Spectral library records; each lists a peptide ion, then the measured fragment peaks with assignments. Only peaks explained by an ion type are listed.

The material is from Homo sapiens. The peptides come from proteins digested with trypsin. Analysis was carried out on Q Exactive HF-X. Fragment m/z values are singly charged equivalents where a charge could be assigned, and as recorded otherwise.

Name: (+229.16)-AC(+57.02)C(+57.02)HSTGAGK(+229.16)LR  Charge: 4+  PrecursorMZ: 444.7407
```
> 110.072[1.000] = immonium H
> 133.043[0.171] = immonium C(cam)
> 158.093[0.057] = y_1-NH3+
> 175.119[0.346] = y_1+
> 230.171[0.452] = tag ion
> 301.208[0.170] = b_1+
> 423.184[0.062] = b_5++
> 433.244[0.141] = a_2+
> 461.239[0.370] = b_2+
> 593.275[0.374] = a_3+
> 621.271[0.337] = b_3+
> 730.334[0.649] = a_4+
> 758.330[0.148] = b_4+
> 827.352[0.056] = b_5-H2O+
> 830.543[0.215] = y_6+
> 931.591[0.371] = y_7+
> 1018.623[0.791] = y_8+
> 1155.681[0.133] = y_9+
```
Assignment confidence: very high, 99%

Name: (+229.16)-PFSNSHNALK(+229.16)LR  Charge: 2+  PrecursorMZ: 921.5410
```
> 175.119[0.086] = y_1+
> 230.171[0.315] = tag ion
> 288.204[0.015] = y_2+
> 446.297[0.044] = a_2+
> 474.293[0.049] = b_2+
> 561.324[0.029] = b_3+
> 675.369[0.033] = b_4+
> 762.400[0.025] = b_5+
> 829.584[0.025] = y_5+
> 899.461[0.020] = b_6+
> 912.538[0.026] = prec-H2O++
> 926.602[0.021] = y_6-NH3+
> 943.627[0.029] = y_6+
> 1013.504[0.024] = b_7+
> 1080.686[0.031] = y_7+
> 1084.540[0.017] = b_8+
> 1167.719[0.043] = y_8+
> 1197.625[0.017] = b_9+
> 1281.761[0.029] = y_9+
> 1368.793[0.055] = y_10+
> 1515.860[0.030] = y_11+
> 1526.884[0.014] = a_10+
> 1554.882[0.064] = b_10+
> 1667.964[0.033] = b_11+
> 1842.080[1.000] = prec+
```
Assignment confidence: very high, 99%